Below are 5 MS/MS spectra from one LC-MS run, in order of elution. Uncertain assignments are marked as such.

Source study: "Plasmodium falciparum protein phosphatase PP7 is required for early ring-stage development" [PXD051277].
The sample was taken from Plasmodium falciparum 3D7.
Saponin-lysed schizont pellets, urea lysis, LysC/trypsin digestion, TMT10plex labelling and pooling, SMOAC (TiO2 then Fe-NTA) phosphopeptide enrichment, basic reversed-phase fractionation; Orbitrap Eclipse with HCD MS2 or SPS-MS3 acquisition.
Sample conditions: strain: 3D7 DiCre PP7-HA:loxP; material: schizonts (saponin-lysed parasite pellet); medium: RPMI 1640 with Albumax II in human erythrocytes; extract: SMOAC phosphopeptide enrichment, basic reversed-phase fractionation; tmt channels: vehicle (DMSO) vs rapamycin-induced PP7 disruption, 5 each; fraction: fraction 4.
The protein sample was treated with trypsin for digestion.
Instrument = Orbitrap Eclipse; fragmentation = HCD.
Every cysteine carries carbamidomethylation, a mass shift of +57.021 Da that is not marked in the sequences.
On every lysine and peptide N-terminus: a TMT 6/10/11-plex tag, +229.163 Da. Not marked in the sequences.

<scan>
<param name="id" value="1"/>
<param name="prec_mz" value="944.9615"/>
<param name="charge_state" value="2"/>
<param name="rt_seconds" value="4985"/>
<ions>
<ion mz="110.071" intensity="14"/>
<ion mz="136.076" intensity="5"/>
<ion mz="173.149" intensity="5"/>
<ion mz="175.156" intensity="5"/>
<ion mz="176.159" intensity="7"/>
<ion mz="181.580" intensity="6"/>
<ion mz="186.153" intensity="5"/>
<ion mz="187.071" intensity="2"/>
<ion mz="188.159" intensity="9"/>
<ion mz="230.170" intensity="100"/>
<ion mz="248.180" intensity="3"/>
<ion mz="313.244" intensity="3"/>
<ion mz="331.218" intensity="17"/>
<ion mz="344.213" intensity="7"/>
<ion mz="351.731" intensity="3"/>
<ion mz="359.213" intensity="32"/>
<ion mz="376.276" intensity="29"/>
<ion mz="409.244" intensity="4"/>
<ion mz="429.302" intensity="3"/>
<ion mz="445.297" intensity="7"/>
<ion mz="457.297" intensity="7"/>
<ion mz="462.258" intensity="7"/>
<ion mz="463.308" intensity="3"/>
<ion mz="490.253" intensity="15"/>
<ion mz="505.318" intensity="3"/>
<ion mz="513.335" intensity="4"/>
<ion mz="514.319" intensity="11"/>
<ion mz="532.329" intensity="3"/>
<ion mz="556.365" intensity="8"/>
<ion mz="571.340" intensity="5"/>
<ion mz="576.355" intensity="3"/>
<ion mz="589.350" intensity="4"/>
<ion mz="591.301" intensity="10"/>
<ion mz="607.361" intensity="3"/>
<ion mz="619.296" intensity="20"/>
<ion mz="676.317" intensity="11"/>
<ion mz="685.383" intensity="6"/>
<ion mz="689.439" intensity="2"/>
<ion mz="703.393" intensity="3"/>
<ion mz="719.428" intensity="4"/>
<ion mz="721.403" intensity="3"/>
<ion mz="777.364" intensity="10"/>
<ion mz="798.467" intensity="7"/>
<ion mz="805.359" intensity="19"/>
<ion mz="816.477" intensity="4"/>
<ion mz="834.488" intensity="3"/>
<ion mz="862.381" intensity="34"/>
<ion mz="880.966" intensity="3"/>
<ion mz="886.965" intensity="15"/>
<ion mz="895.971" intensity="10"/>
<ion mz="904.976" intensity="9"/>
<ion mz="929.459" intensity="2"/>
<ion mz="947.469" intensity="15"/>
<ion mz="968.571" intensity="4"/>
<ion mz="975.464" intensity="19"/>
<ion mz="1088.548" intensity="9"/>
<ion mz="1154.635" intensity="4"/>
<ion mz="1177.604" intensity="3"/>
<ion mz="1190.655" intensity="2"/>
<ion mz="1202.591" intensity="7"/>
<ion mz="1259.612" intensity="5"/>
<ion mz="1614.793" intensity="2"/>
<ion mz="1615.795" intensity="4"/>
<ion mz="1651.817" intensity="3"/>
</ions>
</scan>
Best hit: EMEGEGILNGS[Phospho]SK, likely, 65%; else EMEGEGILNGSS[Phospho]K, unlikely, 35%
Localization is not certain.
Fragment ions for the leading candidate:
* 187.071 = internal EG
* 230.170 = tag ion
* 331.218 = a1+
* 359.213 = b1+
* 376.276 = y1+
* 445.297 = y2-H2O+
* 462.258 = a2+
* 463.308 = y2+
* 490.253 = b2+
* 532.329 = y3-H3PO4+
* 589.350 = y4-H3PO4+
* 591.301 = a3+
* 619.296 = b3+
* 676.317 = b4+
* 703.393 = y5-H3PO4+
* 777.364 = a5+
* 805.359 = b5+
* 816.477 = y6-H3PO4+
* 862.381 = b6+
* 895.971 = prec-H3PO4++
* 947.469 = a7+
* 975.464 = b7+
* 1088.548 = b8+
* 1202.591 = b9+
* 1259.612 = b10+

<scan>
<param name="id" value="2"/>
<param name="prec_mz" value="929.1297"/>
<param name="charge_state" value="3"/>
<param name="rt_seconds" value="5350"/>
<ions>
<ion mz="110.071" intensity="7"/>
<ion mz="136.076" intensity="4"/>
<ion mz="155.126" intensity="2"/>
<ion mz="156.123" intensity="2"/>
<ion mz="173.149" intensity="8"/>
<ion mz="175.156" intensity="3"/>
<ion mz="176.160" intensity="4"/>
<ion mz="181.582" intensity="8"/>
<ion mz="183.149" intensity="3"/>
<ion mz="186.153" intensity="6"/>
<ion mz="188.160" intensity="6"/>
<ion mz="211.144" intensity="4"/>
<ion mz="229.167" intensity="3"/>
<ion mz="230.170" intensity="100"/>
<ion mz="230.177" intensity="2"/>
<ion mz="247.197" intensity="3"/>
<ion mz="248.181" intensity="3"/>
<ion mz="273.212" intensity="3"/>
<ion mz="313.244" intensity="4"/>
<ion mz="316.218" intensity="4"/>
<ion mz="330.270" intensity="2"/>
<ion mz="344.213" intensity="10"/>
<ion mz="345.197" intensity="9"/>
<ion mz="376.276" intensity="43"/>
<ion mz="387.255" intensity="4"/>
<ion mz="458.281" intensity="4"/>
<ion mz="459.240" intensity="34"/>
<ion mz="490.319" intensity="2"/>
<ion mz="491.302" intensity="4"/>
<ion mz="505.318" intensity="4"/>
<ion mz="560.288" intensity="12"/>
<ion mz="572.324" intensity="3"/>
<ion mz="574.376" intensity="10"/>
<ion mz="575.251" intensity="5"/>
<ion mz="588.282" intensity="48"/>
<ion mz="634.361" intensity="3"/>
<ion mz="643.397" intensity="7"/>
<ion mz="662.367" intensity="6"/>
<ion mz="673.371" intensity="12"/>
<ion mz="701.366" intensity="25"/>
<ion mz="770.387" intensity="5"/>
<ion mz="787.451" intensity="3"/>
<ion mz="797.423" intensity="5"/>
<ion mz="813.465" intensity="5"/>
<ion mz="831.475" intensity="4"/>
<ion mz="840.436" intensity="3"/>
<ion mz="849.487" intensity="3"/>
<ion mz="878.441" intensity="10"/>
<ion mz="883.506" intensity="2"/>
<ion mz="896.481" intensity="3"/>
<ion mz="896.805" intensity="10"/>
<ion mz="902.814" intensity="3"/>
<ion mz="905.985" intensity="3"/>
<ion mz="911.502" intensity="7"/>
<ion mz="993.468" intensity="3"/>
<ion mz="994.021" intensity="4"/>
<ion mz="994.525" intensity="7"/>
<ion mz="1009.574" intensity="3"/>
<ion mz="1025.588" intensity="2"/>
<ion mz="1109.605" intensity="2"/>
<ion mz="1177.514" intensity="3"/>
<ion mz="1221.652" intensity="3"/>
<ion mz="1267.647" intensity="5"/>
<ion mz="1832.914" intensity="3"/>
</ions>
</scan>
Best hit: NDEIPLIEKS[Phospho]DDSEGNDK, confident, 99%
Modified residues: phosphorylation on S10; Precursor mass error: -0.1 ppm; Order taken from the database: P5-L6, I7-D11, S13-E14, G15-N16
Fragment ions:
* 183.149 = internal IP-CO
* 211.144 = internal IP
* 230.170 = tag ion
* 316.218 = a1+
* 344.213 = b1+
* 376.276 = y1+
* 459.240 = b2+
* 491.302 = y2+
* 560.288 = a3+
* 588.282 = b3+
* 662.367 = y4+
* 673.371 = a4+
* 701.366 = b4+
* 878.441 = y6+
* 883.506 = a6+
* 911.502 = b6+
* 993.468 = y7+
* 994.021 = y14-H3PO4++
* 994.525 = y14-H3PO4++ 13C
* 1177.514 = y9-H3PO4+

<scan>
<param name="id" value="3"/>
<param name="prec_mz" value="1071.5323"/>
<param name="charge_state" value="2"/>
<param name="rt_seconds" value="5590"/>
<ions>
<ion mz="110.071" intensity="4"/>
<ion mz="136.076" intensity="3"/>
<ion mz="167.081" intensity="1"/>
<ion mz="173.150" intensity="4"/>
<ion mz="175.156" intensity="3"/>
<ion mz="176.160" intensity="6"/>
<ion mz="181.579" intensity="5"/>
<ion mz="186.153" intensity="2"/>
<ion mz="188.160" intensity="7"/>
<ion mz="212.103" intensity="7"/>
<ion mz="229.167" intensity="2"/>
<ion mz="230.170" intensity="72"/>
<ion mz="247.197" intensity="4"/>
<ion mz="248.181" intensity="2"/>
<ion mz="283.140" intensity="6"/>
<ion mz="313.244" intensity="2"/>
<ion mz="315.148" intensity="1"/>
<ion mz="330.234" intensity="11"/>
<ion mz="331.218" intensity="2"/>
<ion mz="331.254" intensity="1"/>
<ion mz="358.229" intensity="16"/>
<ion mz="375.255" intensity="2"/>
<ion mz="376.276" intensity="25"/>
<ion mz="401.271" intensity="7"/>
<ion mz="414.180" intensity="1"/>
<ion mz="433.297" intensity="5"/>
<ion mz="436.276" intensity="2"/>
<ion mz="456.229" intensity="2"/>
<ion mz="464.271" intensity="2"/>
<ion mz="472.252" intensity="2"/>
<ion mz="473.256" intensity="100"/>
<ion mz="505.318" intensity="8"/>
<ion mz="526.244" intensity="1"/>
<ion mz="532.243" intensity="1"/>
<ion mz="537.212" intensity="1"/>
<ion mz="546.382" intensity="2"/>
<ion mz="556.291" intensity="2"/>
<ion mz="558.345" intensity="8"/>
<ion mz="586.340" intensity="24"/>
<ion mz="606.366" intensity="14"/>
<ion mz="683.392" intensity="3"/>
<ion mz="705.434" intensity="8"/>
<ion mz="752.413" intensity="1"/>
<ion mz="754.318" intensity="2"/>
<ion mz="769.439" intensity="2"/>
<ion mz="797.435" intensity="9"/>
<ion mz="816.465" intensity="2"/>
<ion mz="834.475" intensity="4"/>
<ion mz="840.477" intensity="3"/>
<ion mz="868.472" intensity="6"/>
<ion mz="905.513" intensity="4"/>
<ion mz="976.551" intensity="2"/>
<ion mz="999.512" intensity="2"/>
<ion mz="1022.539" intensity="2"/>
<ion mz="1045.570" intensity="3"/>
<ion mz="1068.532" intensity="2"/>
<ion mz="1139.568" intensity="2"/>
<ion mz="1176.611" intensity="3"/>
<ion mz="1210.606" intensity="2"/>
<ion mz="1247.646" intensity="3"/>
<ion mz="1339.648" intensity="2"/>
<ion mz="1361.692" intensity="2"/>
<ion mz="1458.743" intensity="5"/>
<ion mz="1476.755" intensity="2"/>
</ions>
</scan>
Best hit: QDLPNAMS[Phospho]AAEVTEK, confident, 99%
Modified residues: phosphorylation on S8; Precursor mass error: +0.9 ppm; Order taken from the database: none
Fragment ions:
* 212.103 = internal PN
* 230.170 = tag ion
* 283.140 = internal PNA
* 330.234 = a1+
* 358.229 = b1+
* 376.276 = y1+
* 414.180 = internal PNAM
* 456.229 = b2-NH3+
* 473.256 = b2+
* 505.318 = y2+
* 558.345 = a3+
* 586.340 = b3+
* 606.366 = y3+
* 683.392 = b4+
* 705.434 = y4+
* 769.439 = a5+
* 797.435 = b5+
* 816.465 = y5-H2O+
* 834.475 = y5+
* 840.477 = a6+
* 868.472 = b6+
* 905.513 = y6+
* 976.551 = y7+
* 999.512 = b7+
* 1022.539 = prec-H3PO4++
* 1045.570 = y8-H3PO4+
* 1068.532 = b8-H3PO4+
* 1139.568 = b9-H3PO4+
* 1176.611 = y9-H3PO4+
* 1210.606 = b10-H3PO4+
* 1247.646 = y10-H3PO4+
* 1339.648 = b11-H3PO4+
* 1361.692 = y11-H3PO4+
* 1458.743 = y12-H3PO4+

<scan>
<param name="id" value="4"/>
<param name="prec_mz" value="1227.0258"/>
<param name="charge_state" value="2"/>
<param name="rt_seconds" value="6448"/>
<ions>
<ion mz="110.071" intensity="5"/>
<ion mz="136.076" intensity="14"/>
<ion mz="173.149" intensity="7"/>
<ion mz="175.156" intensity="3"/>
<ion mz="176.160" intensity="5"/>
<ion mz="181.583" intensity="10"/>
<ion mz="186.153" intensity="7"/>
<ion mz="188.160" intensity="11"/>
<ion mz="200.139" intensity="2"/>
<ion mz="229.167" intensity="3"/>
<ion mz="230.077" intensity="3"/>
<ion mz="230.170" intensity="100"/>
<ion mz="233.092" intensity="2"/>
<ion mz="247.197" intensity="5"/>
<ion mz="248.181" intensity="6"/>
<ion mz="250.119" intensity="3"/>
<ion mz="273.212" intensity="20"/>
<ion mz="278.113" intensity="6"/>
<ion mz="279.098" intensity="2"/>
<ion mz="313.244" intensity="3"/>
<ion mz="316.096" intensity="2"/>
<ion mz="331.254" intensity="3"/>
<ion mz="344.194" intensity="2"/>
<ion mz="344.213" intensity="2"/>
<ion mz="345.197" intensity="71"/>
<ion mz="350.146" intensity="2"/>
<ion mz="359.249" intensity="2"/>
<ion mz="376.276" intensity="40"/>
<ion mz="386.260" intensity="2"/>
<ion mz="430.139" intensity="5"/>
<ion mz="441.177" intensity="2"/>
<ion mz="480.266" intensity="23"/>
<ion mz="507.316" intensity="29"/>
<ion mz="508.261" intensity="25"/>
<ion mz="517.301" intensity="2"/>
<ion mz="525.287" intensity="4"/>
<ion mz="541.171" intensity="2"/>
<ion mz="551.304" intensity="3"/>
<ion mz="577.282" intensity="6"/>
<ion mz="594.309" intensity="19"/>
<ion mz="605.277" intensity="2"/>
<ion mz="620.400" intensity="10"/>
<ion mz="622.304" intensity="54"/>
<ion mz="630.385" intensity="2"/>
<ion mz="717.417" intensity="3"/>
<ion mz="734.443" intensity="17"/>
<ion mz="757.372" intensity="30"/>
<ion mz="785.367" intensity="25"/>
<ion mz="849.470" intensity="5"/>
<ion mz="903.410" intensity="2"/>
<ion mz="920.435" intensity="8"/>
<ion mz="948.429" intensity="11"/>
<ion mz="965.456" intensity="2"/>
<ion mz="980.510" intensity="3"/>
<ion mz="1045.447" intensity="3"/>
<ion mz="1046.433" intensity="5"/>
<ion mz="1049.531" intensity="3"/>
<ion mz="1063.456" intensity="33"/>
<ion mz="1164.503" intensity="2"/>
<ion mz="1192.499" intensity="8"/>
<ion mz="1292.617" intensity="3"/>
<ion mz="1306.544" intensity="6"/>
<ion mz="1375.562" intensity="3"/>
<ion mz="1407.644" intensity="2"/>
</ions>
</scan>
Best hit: DYNYYDENS[Phospho]MDNIMK, confident, 99%
Modified residues: phosphorylation on S9; Precursor mass error: +0.0 ppm; Order taken from the database: none
Fragment ions:
* 136.076 = immonium Y
* 230.077 = internal DN
* 230.170 = tag ion
* 250.119 = internal YN-CO
* 278.113 = internal YN
* 279.098 = internal YD
* 345.197 = b1+
* 359.249 = y1-NH3+
* 376.276 = y1+
* 441.177 = internal YNY
* 480.266 = a2+
* 507.316 = y2+
* 508.261 = b2+
* 594.309 = a3+
* 605.277 = b3-NH3+
* 620.400 = y3+
* 622.304 = b3+
* 717.417 = y4-NH3+
* 734.443 = y4+
* 757.372 = a4+
* 785.367 = b4+
* 849.470 = y5+
* 920.435 = a5+
* 948.429 = b5+
* 980.510 = y6+
* 1045.447 = b6-H2O+
* 1046.433 = b6-NH3+
* 1049.531 = y7-H3PO4+
* 1063.456 = b6+
* 1164.503 = a7+
* 1192.499 = b7+
* 1292.617 = y9-H3PO4+
* 1306.544 = b8+
* 1375.562 = b9-H3PO4+
* 1407.644 = y10-H3PO4+

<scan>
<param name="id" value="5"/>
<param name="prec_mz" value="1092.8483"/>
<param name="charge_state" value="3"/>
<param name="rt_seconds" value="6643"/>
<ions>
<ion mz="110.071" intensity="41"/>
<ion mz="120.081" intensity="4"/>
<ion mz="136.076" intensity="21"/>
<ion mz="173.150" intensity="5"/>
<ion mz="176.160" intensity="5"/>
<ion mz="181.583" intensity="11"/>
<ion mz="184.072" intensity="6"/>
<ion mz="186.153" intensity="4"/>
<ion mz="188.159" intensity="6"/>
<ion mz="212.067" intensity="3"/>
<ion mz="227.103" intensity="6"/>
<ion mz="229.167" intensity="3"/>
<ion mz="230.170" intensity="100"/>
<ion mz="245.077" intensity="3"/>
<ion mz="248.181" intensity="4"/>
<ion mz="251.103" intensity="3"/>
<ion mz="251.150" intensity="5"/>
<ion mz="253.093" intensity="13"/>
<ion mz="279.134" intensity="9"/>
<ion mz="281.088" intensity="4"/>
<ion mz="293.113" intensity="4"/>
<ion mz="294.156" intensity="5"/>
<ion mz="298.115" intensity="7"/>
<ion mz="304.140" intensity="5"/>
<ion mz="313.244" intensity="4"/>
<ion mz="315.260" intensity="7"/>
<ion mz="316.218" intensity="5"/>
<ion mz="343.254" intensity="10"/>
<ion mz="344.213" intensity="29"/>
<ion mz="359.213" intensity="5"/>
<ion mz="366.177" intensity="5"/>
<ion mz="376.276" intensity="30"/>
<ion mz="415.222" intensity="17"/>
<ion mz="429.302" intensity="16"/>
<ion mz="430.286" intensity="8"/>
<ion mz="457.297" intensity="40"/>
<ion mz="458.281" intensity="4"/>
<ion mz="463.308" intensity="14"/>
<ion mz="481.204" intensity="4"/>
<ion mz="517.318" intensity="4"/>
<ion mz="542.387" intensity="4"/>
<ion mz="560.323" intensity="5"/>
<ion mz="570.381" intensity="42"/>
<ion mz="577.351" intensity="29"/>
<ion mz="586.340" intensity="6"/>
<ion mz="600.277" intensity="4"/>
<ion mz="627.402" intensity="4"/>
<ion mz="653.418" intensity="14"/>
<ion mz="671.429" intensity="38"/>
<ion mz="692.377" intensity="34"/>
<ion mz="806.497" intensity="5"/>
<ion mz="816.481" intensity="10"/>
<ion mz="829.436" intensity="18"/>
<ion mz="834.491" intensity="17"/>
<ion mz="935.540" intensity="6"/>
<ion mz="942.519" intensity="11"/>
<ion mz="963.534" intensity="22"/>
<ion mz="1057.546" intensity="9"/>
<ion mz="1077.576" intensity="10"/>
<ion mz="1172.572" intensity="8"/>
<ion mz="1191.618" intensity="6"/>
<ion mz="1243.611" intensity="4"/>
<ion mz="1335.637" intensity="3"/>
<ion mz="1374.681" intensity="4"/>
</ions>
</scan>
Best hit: NLLTYENNS[Phospho]NLIEDYNDIHDNSK, possible, 55%; else NLLTYENNSNLIEDY[Phospho]NDIHDNSK, possible, 45%
Localization is not certain.
Fragment ions for the leading candidate:
* 110.071 = immonium H
* 136.076 = immonium Y
* 230.170 = tag ion
* 245.077 = internal ED
* 251.150 = internal IH
* 253.093 = internal HD
* 293.113 = internal YE
* 316.218 = a1+
* 344.213 = b1+
* 366.177 = internal DIH
* 376.276 = y1+
* 415.222 = y5++
* 429.302 = a2+
* 457.297 = b2+
* 463.308 = y2+
* 481.204 = internal DIHD
* 542.387 = a3+
* 560.323 = y3-NH3+
* 570.381 = b3+
* 577.351 = y3+
* 653.418 = b4-H2O+
* 671.429 = b4+
* 692.377 = y4+
* 806.497 = a5+
* 816.481 = b5-H2O+
* 829.436 = y5+
* 834.491 = b5+
* 935.540 = a6+
* 942.519 = y6+
* 963.534 = b6+
* 1057.546 = y7+
* 1077.576 = b7+
* 1191.618 = b8+
* 1374.681 = b10-H3PO4+